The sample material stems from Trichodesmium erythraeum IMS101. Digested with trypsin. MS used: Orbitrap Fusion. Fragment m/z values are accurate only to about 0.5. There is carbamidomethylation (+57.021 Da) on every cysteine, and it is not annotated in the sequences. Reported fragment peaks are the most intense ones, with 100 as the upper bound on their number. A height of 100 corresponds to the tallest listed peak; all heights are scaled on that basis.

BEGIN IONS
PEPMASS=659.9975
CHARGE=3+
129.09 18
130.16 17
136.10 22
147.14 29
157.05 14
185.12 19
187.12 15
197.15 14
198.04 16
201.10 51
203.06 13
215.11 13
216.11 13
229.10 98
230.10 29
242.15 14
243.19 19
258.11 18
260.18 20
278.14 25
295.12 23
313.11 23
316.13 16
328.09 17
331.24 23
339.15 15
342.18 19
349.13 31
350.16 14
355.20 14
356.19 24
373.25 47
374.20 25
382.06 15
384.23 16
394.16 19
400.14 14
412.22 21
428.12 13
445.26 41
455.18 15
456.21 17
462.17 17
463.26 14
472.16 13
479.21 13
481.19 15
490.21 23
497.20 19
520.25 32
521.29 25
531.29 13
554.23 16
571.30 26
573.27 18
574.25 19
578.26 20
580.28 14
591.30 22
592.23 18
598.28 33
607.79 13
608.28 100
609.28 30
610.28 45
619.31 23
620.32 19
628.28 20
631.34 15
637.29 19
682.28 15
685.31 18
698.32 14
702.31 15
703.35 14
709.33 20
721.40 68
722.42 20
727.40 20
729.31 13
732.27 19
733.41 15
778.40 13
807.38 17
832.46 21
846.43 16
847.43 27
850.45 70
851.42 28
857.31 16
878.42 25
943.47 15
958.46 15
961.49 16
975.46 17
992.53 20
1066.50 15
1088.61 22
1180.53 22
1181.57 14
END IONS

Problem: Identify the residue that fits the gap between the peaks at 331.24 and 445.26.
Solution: The gap equals 114.02 and corresponds to asparagine (N), which has a residue mass of 114.04.

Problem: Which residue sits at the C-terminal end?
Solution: Residue: lysine (K).

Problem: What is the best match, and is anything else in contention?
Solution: IDSPGGTVADSQEIYNALK (confident, 99%)

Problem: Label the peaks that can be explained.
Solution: y(5) = 608.28 | b(2) = 229.10 | y(7) = 850.45 | y(6) = 721.40 | a(2) = 201.10 | b(7)-H2O = 610.28 | y(4) = 445.26 | y(5) isotope = 609.28 | y(1) = 147.14 | y(7) isotope = 851.42 | y(3) = 331.24 | y(10) = 1180.53 | immonium Y = 136.10 | y(2) = 260.18 | b(8)-H2O = 709.33 | b(7) = 628.28 | b(8) = 727.40 | y(6) isotope = 722.42 | y(2)-NH3 = 243.19 | y(1)-H2O = 129.09 | b(3) = 316.13 | y(8)-NH3 = 961.49 | y(2)-H2O = 242.15 | y(10) isotope = 1181.57

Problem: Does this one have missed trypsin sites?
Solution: No missed cleavages.